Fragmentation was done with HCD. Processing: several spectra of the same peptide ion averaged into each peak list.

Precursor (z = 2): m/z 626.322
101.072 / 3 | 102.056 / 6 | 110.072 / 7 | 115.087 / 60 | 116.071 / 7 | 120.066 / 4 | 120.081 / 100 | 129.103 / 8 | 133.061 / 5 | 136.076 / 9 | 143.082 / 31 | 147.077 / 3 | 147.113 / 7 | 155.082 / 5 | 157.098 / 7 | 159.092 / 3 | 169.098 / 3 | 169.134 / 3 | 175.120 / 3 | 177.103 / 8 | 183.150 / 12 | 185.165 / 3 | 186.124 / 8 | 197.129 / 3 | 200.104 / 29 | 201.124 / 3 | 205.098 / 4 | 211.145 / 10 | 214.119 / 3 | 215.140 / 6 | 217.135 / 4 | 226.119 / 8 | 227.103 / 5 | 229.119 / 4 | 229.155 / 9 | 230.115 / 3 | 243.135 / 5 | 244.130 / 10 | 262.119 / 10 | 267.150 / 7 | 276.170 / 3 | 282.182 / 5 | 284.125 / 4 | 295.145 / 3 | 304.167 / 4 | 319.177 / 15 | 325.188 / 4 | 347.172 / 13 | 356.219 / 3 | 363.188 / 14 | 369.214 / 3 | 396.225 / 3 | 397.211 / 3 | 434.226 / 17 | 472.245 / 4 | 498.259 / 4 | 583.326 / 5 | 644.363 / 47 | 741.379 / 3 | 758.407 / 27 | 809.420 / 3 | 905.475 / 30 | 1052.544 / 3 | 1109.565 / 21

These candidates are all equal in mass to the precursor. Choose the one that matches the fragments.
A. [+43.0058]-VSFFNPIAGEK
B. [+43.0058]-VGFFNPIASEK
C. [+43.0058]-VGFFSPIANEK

B fits best. b and y ion matches: 4 for A, 11 for B and 8 for C.

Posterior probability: 99%
Fragment ions: y1 = 147.113 | y3 = 363.188 | y4 = 434.226 | y6 = 644.363 | y7 = 758.407 | y8 = 905.475 | y9 = 1052.544 | y10 = 1109.565 | b1 = 143.082 | b2 = 200.104 | b3 = 347.172 | y1-H2O = 129.103 | y7-NH3 = 741.379 | a1 = 115.087 | a3 = 319.177 | int GF-CO = 177.103 | int PI-CO = 183.150 | int GF = 205.098 | int PI = 211.145 | int FN = 262.119 | int FF-CO = 267.150 | int PIA = 282.182 | int FF = 295.145 | int NPI = 325.188 | int PIAS = 369.214 | int NPIA = 396.225 | int PIASE = 498.259 | imm E = 102.056 | imm F = 120.081